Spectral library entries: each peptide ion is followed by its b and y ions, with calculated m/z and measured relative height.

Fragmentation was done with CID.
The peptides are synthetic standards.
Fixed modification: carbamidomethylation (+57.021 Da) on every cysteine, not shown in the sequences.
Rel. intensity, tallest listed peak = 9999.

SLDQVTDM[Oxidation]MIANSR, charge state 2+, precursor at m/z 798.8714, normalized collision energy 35
262.151 791 [y2+]
316.150 593 [b3+]
376.194 2219 [y3+]
444.209 1380 [b4+]
447.231 3120 [y4+]
477.213 786 [y8++]
543.277 3108 [b5+]
560.315 2832 [y5+]
577.271 1761 [y10++]
641.300 1117 [y11++]
644.325 2278 [b6+]
691.356 1885 [y6+]
698.813 9999 [y12++]
759.352 2337 [b7+]
838.391 2505 [y7+]
906.387 968 [b8+]
953.418 2727 [y8+]
1037.428 1744 [b9+]
1054.466 9086 [y9+]
1150.512 2284 [b10+]
1153.534 1908 [y10+]
1221.549 2422 [b11+]
1281.593 699 [y11+]
1335.592 1402 [b12+]
1396.620 487 [y12+]
1422.624 1126 [b13+]
1509.704 45 [y13+]

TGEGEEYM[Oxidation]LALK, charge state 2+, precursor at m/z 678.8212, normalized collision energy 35
260.197 2002 [y2+]
288.119 2329 [b3+]
331.234 2198 [y3+]
345.140 666 [b4+]
377.712 100 [y6++]
442.233 244 [y7++]
444.318 2822 [y4+]
474.183 1712 [b5+]
535.265 345 [y9++]
591.353 3813 [y5+]
599.787 4221 [y10++]
603.226 2683 [b6+]
628.297 2318 [y11++]
754.417 7416 [y6+]
766.289 1209 [b7+]
883.459 9999 [y7+]
913.324 1037 [b8+]
1012.502 2361 [y8+]
1026.408 1463 [b9+]
1069.523 9940 [y9+]
1097.446 2337 [b10+]
1198.566 680 [y10+]
1210.530 2856 [b11+]
1255.588 272 [y11+]

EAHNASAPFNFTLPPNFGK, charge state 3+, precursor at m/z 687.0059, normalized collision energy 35
201.087 11 [b2+]
204.134 32 [y2+]
233.126 71 [y4++]
262.117 46 [b5++]
330.179 248 [y6++]
338.146 63 [b3+]
341.151 32 [b7++]
351.203 59 [y3+]
386.721 247 [y7++]
389.678 65 [b8++]
437.245 15 [y8++]
452.189 63 [b4+]
463.212 131 [b9++]
465.246 51 [y4+]
510.779 343 [y9++]
520.233 281 [b10++]
523.226 309 [b5+]
562.298 243 [y5+]
567.801 256 [y10++]
593.767 1359 [b11++]
610.258 189 [b6+]
641.335 218 [y11++]
644.291 1793 [b12++]
659.351 9999 [y6+]
700.833 2301 [b13++]
749.360 190 [b14++]
768.896 136 [y14++]
772.435 1315 [y7+]
804.414 6 [y15++]
854.908 129 [b16++]
861.436 9 [y16++]
873.483 1494 [y8+]
925.416 171 [b9+]
928.442 471 [b17++]
1020.551 312 [y9+]
1039.459 198 [b10+]
1134.594 55 [y10+]
1186.528 80 [b11+]
1281.663 12 [y11+]
1287.575 84 [b12+]
1400.659 109 [b13+]

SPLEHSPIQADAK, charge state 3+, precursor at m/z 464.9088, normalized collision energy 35
147.113 163 [y1+]
167.092 40 [y3++]
185.092 906 [b2+]
218.150 4921 [y2+]
266.640 335 [y5++]
282.642 399 [b5++]
298.176 568 [b3+]
323.182 57 [y6++]
326.158 732 [b6++]
333.177 128 [y3+]
371.708 2522 [y7++]
374.685 738 [b7++]
404.214 2127 [y4+]
415.224 1006 [y8++]
427.219 253 [b4+]
431.227 2759 [b8++]
483.754 803 [y9++]
495.256 1621 [b9++]
530.775 523 [b10++]
532.273 3571 [y5+]
548.275 1249 [y10++]
564.278 910 [b5+]
588.288 9999 [b11++]
604.817 8280 [y11++]
623.807 157 [b12++]
645.357 461 [y6+]
651.310 1135 [b6+]
653.344 1199 [y12++]
742.409 1017 [y7+]
748.362 136 [b7+]
829.441 265 [y8+]
861.446 782 [b8+]
966.500 23 [y9+]
989.505 17 [b9+]
1060.542 23 [b10+]
1175.569 5 [b11+]